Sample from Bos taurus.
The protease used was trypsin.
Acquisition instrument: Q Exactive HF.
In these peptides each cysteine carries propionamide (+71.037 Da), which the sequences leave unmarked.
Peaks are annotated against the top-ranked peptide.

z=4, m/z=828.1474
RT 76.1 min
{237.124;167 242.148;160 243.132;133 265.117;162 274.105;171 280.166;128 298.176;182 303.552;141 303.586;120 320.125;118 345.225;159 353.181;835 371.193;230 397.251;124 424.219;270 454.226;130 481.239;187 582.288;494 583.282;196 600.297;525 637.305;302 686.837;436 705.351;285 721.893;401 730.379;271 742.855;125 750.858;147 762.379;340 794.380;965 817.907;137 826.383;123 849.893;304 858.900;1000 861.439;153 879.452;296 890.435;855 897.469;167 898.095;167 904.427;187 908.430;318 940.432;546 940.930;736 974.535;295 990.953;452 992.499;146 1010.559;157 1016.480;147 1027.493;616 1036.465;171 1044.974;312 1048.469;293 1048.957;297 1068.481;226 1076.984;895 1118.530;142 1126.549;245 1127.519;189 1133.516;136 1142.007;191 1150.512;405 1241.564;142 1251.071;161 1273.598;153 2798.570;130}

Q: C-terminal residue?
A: Arginine (R)

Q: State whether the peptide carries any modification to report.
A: Yes. Mods: oxidation on M20.

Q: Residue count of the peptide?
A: Length: 31 residues.

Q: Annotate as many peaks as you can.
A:
237.124 int TY-CO
242.148 int LQ
243.132 b2
265.117 int TY
274.105 int GDT
280.166 int PLS-H2O
298.176 int PLS
320.125 int FGD
345.225 y3
353.181 y7^2
371.193 b3
424.219 b4-H2O
481.239 b5-H2O
582.288 b6-H2O
600.297 b6
637.305 y12^2
686.837 y13^2
705.351 y7
750.858 y14^2
762.379 y15-CH4SO^2
794.380 y15^2
849.893 y16-H2O^2
858.900 y16^2
879.452 b9-H2O
890.435 y9
897.469 b9
908.430 y17-CH4SO^2
940.432 y17^2
940.930 y17^2 M+1
990.953 y18^2
1010.559 b10
1027.493 y10
1048.469 y19^2
1068.481 y20-NH3^2
1076.984 y20^2
1126.549 y11
1142.007 y21-NH3^2
1150.512 y21^2
1241.564 y23-H2O^2
1273.598 y12

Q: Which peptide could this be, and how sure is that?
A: ELQAGTPLSLFGDTYESQVM(+15.99)VHGQGSSEGLR
Confidence in the match: 99%

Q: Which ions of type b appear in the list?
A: b2, b3, b6, b9 and b10.

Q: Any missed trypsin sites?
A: No.